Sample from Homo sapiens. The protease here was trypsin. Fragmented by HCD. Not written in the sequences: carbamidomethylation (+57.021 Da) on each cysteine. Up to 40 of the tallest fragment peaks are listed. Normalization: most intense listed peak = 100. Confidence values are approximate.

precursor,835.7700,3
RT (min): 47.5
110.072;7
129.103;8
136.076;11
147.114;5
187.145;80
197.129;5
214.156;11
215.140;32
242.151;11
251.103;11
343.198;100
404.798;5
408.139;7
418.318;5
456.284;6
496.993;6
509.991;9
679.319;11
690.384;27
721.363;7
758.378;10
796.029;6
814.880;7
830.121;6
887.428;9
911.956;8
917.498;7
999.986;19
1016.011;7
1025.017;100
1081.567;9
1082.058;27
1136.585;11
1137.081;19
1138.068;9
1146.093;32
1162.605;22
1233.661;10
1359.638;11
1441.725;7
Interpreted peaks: 147.114 = y1 +K | 690.384 = y6 | 917.498 = y8 +NI | 1162.605 = y11 +SSA | 1233.661 = y12 +A | 1441.725 = y14 +AH | 721.363 = y14++ | 911.956 = y17++ +HLM | 1025.017 = y19++ +PE | 1081.567 = y20++ +I | 215.140 = b2 +TI | 343.198 = b3 +Q | 456.284 = b4 +I | 129.103 = y1-H2O | 1016.011 = y19-H2O++ | 1136.585 = y21-H2O++ | 1137.081 = y21-NH3++ | 197.129 = b2-H2O | 187.145 = a2 | 214.156 = internal IQ-CO | 242.151 = internal IQ | 110.072 = H immonium
Peptide: TIQIPEHLMAHASSANIGPFLEK with an M+1 precursor
P(correct): 90%
Modifications: none; Chemical formula: C112H178N30O33S; Monoisotopic mass: 2503.2893 Da; Share of listed intensity explained: 71%; Bond coverage: 10 of 22; Source protein: Nuclear receptor coactivator 4 (NCOA4, Q13772); Neutral mass: 2504.288 Da (M+1 peak)